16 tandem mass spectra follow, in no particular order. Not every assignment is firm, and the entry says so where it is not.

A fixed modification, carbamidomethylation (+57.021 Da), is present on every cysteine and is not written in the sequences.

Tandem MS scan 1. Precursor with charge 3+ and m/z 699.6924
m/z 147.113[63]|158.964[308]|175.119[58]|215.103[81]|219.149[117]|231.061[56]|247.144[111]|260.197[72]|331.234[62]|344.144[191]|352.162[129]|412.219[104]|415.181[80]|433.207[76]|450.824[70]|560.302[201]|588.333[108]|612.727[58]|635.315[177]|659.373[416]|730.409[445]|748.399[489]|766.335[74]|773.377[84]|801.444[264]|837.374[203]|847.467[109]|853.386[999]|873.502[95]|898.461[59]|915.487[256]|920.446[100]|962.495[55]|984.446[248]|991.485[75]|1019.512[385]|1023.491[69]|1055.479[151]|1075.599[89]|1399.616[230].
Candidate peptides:
* DVHPSVIVDGYNAAAEQALK [0.99]
Ion assignments:
b7: 748.40
y7: 730.41
y6: 659.37
b10: 1019.51
y8: 801.44
y9: 915.49
b6: 635.32
b3: 352.16
b8: 847.47
y5: 588.33
b2: 215.10
y2: 260.20
y1: 147.11
y3: 331.23
y9-NH3: 898.46
b9: 962.50

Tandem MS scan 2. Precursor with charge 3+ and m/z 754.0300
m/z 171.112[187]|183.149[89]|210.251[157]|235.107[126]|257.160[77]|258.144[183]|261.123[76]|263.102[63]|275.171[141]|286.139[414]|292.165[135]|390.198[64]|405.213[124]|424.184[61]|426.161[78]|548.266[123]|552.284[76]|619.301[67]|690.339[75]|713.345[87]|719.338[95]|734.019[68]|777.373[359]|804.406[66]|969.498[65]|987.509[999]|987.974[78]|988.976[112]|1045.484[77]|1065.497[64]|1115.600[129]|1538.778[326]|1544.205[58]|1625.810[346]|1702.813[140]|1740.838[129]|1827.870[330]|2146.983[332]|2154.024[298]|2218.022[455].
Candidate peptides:
* LGDFSDSPYYKPISAASADQK [0.99]
Ion assignments:
y10: 987.51
b3: 286.14
y8: 777.37
y15: 1625.81
y20: 2146.98
y17: 1827.87
y14: 1538.78
b2: 171.11
a3: 258.14
y2: 275.17
int. YK: 292.17
y16: 1740.84
y11: 1115.60
int. FS: 235.11
y5: 548.27
y18 2+: 987.97
y19 2+: 1045.48
y2-H2O: 257.16
int. PY: 261.12
int. PYYK: 552.28
y7: 690.34
y6: 619.30
y15-H2O 2+: 804.41
y10-H2O: 969.50
y3: 390.20
int. DF: 263.10
int. PYY: 424.18

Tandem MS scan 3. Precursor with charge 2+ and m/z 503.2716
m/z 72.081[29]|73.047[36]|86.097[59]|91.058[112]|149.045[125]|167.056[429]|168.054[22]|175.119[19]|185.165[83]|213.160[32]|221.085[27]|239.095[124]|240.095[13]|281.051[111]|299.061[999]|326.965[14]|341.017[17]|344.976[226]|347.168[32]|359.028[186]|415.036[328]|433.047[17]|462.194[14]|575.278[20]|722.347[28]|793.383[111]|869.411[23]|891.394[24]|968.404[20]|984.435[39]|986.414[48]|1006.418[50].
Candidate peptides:
* VIAFLDGDR [0.90]
Ion assignments:
y7: 793.38
a2: 185.17
imm. L/I: 86.10
b2: 213.16
y3: 347.17
imm. V: 72.08
y6: 722.35
y5: 575.28
y1: 175.12
y4: 462.19

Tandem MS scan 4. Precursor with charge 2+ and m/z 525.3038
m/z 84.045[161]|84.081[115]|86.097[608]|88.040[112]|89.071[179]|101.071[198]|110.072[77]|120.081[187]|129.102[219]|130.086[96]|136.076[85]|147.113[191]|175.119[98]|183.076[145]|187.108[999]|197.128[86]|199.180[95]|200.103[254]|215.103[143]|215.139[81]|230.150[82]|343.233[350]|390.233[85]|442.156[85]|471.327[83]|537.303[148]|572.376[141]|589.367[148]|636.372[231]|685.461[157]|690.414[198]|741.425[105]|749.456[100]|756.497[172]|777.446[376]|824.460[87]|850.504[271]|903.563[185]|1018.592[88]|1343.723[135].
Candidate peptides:
* AQTIVFAATK [0.99]
Ion assignments:
imm. L/I: 86.10
y8: 850.50
b2: 200.10
y6: 636.37
y1-H2O: 129.10
imm. Q: 101.07
y1: 147.11
imm. F: 120.08
imm. Q-NH3: 84.05
y5: 537.30
b2-NH3: 183.08
imm. K-NH3: 84.08
y7: 749.46
y1-NH3: 130.09
y4: 390.23
y2-H2O: 230.15

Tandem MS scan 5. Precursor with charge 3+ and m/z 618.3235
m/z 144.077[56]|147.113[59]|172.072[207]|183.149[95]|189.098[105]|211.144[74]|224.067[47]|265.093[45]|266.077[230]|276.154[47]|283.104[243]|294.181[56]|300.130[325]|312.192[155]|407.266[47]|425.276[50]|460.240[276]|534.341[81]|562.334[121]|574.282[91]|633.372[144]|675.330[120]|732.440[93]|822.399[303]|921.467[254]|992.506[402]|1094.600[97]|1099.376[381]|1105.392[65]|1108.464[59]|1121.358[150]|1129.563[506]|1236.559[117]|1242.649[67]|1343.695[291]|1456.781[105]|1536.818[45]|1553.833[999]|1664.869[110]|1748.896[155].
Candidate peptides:
* NGQPITLHAVFTNPSEK [0.99]
Ion assignments:
y14: 1553.83
y10: 1129.56
y9: 992.51
b3: 300.13
y7: 822.40
y12: 1343.70
y4: 460.24
y8: 921.47
b3-NH3: 283.10
b2: 172.07
int. PIT: 312.19
int. PITLHA: 633.37
int. PITLH: 562.33
y6: 675.33
y15-NH3: 1664.87
y13: 1456.78
int. PI-CO: 183.15
y5: 574.28
int. PI: 211.14
y11: 1242.65
y1: 147.11
a2: 144.08
int. PIT-H2O: 294.18
int. PITL: 425.28
y2: 276.15
y14-NH3: 1536.82

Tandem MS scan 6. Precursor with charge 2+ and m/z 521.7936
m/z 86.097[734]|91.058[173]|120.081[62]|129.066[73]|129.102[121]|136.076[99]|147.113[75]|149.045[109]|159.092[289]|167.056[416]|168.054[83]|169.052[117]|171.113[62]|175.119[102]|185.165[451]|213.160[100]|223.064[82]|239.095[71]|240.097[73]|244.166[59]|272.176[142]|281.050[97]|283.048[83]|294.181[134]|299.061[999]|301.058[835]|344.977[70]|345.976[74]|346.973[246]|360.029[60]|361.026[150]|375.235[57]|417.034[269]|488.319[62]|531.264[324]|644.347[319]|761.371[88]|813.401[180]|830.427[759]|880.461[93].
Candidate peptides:
* VIWINQNR [0.99]
Ion assignments:
y6: 830.43
imm. L/I: 86.10
a2: 185.17
y4: 531.26
y5: 644.35
imm. W: 159.09
y6-NH3: 813.40
y1: 175.12
b2: 213.16

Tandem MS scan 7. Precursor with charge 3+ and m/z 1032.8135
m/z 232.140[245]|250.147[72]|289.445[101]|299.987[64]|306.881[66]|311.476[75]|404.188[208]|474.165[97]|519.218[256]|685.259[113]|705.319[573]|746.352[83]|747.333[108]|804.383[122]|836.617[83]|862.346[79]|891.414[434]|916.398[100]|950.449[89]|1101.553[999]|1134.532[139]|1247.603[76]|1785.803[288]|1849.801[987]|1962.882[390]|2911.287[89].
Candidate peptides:
* ANSNTYIAEAVLPSECQM[+15.9949]PLSVSVDGDGR [0.90]
Ion assignments:
y11: 1101.55
y17: 1849.80
y7: 705.32
y9: 891.41
y18: 1962.88
y17-CH4SO: 1785.80
y5: 519.22
y2: 232.14
y4: 404.19
b11: 1134.53
y8: 804.38
b7-NH3: 747.33
y17-H2O 2+: 916.40
int. PSEC: 474.17
b7-H2O: 746.35

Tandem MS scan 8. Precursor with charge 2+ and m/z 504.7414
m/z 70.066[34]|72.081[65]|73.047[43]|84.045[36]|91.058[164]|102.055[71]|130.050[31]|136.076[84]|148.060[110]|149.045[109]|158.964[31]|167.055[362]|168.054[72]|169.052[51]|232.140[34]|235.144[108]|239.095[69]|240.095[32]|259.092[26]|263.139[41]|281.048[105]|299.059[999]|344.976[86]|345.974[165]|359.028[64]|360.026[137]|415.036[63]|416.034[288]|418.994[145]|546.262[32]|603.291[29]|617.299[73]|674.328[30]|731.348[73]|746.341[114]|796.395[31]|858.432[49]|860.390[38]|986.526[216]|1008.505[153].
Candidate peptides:
* VYEAAQDGR [0.90]
Ion assignments:
y7: 746.34
a2: 235.14
imm. Y: 136.08
y6: 617.30
imm. E: 102.06
imm. V: 72.08
b2: 263.14
imm. E-H2O: 84.05
y2: 232.14
y5: 546.26

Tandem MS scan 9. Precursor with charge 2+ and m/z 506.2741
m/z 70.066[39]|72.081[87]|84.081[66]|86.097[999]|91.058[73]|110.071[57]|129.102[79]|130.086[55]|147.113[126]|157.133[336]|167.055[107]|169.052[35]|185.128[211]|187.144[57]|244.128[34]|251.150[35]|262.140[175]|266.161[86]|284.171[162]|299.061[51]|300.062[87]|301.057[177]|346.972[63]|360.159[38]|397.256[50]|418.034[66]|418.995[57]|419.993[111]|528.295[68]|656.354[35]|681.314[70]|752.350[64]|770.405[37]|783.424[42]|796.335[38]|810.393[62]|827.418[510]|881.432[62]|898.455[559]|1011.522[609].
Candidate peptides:
* IAGNQMLHK [0.99]
Ion assignments:
imm. L/I: 86.10
y8: 898.46
y7: 827.42
a2: 157.13
b2: 185.13
y2: 284.17
y1: 147.11
y2-H2O: 266.16
y1-H2O: 129.10
y4: 528.30
imm. K-NH3: 84.08
y8-NH3: 881.43
y7-NH3: 810.39
imm. H: 110.07
y1-NH3: 130.09
y3: 397.26
int. LH: 251.15
y5: 656.35

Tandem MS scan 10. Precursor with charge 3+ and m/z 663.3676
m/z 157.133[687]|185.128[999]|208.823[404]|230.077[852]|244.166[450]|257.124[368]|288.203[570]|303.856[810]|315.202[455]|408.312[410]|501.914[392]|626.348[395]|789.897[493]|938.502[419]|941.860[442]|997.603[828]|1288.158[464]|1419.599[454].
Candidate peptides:
* ALGIPAETGVLATM[+15.9949]FKGAPK [0.60]
* something unlisted [0.40]
Ion assignments:
b2: 185.13
a2: 157.13
y3: 315.20
y2: 244.17

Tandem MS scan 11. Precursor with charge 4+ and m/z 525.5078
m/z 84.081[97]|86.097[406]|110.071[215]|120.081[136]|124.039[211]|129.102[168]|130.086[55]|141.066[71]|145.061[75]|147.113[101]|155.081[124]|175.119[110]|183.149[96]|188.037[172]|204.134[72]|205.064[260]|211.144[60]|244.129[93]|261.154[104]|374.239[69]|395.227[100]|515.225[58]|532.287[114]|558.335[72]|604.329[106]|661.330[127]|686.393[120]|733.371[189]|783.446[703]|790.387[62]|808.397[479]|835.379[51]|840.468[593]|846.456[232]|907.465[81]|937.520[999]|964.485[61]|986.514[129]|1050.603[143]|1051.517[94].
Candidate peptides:
* HNIFHADPHPGNISVSGDGK [0.60]
* something unlisted [0.40]
Ion assignments:
imm. L/I: 86.10
imm. H: 110.07
y1-H2O: 129.10
imm. F: 120.08
y1: 147.11
imm. K-NH3: 84.08
y2: 204.13
y1-NH3: 130.09
b7: 835.38

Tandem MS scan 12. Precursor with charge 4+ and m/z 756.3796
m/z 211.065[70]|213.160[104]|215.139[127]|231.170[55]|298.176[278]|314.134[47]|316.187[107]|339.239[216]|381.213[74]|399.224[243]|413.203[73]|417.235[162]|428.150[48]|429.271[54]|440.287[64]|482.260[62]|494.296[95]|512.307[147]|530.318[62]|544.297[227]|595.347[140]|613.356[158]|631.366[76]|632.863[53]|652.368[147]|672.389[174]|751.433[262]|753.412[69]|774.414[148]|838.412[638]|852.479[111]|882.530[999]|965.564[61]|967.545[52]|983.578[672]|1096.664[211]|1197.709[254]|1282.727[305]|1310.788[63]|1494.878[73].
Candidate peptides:
* VILTVTDPSADSNPGSTDTITVPAFQM[+15.9949]TK [0.60]
* something unlisted [0.40]
Ion assignments:
y7: 838.41
y7-CH4SO: 774.41
b2: 213.16

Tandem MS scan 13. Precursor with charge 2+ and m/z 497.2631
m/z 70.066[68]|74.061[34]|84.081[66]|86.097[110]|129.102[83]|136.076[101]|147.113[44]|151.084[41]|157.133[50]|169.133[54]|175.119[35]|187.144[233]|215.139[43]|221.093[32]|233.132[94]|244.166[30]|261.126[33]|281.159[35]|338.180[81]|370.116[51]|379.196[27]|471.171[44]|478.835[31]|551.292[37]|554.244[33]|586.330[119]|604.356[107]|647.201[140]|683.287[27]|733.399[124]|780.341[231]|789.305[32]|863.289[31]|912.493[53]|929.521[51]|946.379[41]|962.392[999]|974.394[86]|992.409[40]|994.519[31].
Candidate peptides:
* M[+15.9949]IEGPFKR [0.90]
Ion assignments:
y6: 733.40
imm. L/I: 86.10
y5: 604.36
a2: 233.13
imm. P: 70.07
imm. K-NH3: 84.08
y1: 175.12
b2: 261.13

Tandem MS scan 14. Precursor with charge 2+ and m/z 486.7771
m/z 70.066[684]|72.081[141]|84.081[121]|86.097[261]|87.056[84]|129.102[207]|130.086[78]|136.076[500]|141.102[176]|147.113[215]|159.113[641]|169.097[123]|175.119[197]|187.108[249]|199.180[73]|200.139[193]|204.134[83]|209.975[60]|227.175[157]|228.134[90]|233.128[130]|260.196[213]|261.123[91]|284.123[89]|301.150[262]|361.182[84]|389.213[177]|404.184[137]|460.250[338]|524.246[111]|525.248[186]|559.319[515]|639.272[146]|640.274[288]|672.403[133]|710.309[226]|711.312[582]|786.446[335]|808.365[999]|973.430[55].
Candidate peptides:
* SVNIVAGGAGK [0.99]
Ion assignments:
a2: 159.11
y7: 559.32
y6: 460.25
y9: 786.45
b3: 301.15
imm. L/I: 86.10
b2: 187.11
y1: 147.11
y1-H2O: 129.10
y5: 389.21
imm. V: 72.08
y8: 672.40
b2-H2O: 169.10
imm. K-NH3: 84.08
int. VAG: 228.13
b3-NH3: 284.12
imm. N: 87.06
y2: 204.13
y1-NH3: 130.09

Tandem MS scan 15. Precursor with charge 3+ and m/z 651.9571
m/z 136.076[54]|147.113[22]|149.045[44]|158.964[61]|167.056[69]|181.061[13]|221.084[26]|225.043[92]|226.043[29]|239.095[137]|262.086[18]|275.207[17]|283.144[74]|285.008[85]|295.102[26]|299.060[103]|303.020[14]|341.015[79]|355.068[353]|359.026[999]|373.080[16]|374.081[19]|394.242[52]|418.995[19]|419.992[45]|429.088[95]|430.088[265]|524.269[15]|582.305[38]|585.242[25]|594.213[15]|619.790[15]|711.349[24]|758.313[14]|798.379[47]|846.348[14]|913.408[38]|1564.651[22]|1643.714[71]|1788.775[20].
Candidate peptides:
* FYKEEETNDSEFCKK [0.90]
Ion assignments:
a2: 283.14
y13: 1643.71
imm. Y: 136.08
y6: 798.38
y7: 913.41
y4: 582.31
y5: 711.35
y1: 147.11
y14-H2O: 1788.78
y2: 275.21
y12 2+: 758.31

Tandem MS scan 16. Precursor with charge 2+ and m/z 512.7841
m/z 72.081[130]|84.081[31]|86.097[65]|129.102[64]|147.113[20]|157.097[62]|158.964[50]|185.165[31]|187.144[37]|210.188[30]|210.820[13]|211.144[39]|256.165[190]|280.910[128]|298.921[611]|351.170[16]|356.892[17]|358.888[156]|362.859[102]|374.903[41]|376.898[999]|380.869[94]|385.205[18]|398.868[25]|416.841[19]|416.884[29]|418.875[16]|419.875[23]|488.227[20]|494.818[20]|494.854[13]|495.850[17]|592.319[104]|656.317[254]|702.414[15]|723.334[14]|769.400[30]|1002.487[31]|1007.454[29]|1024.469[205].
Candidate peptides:
* GVVIPAHM[+15.9949]GK [0.99]
Ion assignments:
y6: 656.32
b3: 256.17
imm. V: 72.08
y6-CH4SO: 592.32
imm. L/I: 86.10
a2: 129.10
b2: 157.10
imm. K-NH3: 84.08
y7: 769.40
y1: 147.11
y4: 488.23
y7 2+: 385.21
y3: 351.17

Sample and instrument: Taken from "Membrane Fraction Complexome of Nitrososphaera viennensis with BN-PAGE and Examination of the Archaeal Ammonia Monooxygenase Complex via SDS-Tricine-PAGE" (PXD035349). Source species: Nitrososphaera viennensis EN76. The study characterises the membrane protein complexes of the ammonia-oxidizing archaeon Nitrososphaera viennensis to determine the subunit composition of the ammonia monooxygenase (AMO) complex. Membrane proteins from bioreactor-grown cells were separated by blue native PAGE, and gel bands were analysed by proteomics. The main AMO band was further resolved by SDS-Tricine-PAGE, and an AmoC band was digested with trypsin, chymotrypsin or GluC to distinguish AmoC homologs. The proteins had been digested by trypsin. Mass spectrometer used: Q Exactive HF. Processing: isotope clusters collapsed and converted to charge 1; other peaks left as measured.